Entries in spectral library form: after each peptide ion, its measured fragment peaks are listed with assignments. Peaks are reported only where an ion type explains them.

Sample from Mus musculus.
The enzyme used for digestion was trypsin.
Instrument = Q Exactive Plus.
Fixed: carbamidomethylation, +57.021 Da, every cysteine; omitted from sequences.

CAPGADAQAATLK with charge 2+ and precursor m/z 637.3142
101.07/3% Q immonium
127.09/4% int PG-CO
129.10/11% y1-H2O
130.09/7% y1-NH3
133.04/13% a1
147.11/13% y1
155.08/19% int PG
159.08/1% int AD-CO
187.07/2% int AD
204.08/100% a2
214.06/3% b2-H2O
226.12/15% int APG
232.07/34% b2
260.20/5% y2
329.13/5% b3
341.14/22% int PGAD
361.24/8% y3
412.18/9% int PGADA
432.28/9% y4
503.32/11% y5
512.78/6% y11-H2O(2+)
513.27/3% y11-NH3(2+)
521.78/94% y11(2+)
540.24/9% int PGADAQ
614.35/1% y6-NH3
631.38/9% y6
702.41/19% y7
817.44/16% y8
888.48/15% y9
945.50/41% y10
1024.54/4% y11-H2O
1042.55/68% y11
Certainty: 99%

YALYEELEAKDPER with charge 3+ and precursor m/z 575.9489
136.08/100% Y immonium
158.09/3% y1-NH3
175.12/31% y1
207.11/41% a2
235.11/27% b2
304.16/6% y2
401.21/61% y3
422.16/6% int YEE
479.25/3% y8(2+)
479.75/3% y8(2+) iso1
516.24/8% y4
534.77/2% y9-H2O(2+)
535.24/3% int LYEE
543.77/3% y9(2+)
599.29/3% y10-H2O(2+)
608.29/9% y10(2+)
644.34/7% y5
689.83/15% y11(2+)
715.37/18% y6
746.37/10% y12(2+)
844.42/16% y7
957.50/9% y8
1086.53/10% y9
1215.57/8% y10
Certainty: 99%